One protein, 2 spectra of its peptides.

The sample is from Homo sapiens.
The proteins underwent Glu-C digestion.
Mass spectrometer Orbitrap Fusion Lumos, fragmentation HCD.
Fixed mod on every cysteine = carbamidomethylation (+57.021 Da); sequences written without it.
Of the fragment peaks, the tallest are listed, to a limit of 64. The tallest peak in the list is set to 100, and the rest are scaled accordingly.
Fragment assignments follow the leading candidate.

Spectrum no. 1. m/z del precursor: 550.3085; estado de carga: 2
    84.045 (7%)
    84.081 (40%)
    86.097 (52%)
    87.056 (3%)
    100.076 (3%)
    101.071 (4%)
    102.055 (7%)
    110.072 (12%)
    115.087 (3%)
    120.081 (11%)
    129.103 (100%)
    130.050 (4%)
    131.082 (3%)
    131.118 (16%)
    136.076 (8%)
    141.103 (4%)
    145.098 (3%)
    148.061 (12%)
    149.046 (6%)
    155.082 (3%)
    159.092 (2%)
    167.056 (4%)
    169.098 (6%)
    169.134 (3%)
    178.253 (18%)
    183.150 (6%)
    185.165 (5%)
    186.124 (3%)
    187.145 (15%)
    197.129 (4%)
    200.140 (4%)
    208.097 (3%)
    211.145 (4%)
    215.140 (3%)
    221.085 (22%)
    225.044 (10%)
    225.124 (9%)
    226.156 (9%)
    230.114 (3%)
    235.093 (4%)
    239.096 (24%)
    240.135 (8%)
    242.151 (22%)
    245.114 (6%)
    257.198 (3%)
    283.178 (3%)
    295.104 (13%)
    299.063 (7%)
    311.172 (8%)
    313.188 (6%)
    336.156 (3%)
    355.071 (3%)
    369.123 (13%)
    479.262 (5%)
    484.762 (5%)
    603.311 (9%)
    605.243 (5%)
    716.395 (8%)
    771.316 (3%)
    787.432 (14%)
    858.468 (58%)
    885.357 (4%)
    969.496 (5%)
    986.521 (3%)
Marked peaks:
y1 148.061
y5 603.311
y6 716.395
y7 787.432
y8 858.468
y9 986.521
b2 242.151
b3 313.188
y1-H2O 130.050
y9-NH3 969.496
y9-H2O++ 484.762
b2-NH3 225.124
imm E-H2O 84.045
imm L/I 86.097
imm Q 101.071
imm E 102.055
Matches:
1. LQAALARVEE [0.99]

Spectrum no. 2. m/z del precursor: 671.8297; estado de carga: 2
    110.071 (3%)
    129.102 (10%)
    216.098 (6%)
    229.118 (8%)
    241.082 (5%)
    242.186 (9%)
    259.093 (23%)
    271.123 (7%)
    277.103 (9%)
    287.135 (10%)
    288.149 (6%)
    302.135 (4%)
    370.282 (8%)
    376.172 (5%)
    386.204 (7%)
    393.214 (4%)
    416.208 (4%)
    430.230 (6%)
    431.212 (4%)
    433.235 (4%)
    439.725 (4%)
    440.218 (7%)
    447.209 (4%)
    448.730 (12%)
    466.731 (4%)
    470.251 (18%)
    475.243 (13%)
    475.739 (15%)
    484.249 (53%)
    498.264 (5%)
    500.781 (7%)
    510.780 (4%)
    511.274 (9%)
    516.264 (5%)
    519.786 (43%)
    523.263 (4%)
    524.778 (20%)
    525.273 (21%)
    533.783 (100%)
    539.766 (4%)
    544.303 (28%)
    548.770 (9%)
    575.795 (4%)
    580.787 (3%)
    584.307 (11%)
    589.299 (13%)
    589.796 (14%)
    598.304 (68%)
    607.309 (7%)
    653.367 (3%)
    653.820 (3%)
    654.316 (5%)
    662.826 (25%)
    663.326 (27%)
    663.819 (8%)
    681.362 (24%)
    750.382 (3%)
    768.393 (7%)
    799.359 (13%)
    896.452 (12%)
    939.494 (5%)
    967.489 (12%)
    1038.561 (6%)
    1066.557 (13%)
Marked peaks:
y2 277.103
y3 376.172
y4 447.209
y7 799.359
b2 288.149
b3 416.208
b4 544.303
b5 681.362
b6 768.393
b7 896.452
b7++ 448.730
b8 967.489
b8++ 484.249
b9 1066.557
b9++ 533.783
b10++ 598.304
y2-H2O 259.093
b2-NH3 271.123
b6-H2O 750.382
b7-H2O++ 439.725
b7-NH3++ 440.218
b8-H2O++ 475.243
b8-NH3++ 475.739
b9-H2O++ 524.778
b9-NH3++ 525.273
b10-H2O++ 589.299
b10-NH3++ 589.796
a5 653.367
a8 939.494
a9 1038.561
precursor-H2O++ 662.826
internal-SQ 216.098
internal-VE 229.118
internal-SQA 287.135
internal-SQAV 386.204
imm H 110.071
precursor-H2O++ isotope 663.326
Matches:
1. MRQKHSQAVEE [0.99]

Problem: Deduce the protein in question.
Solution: Myosin-9 (MYH9, P35579).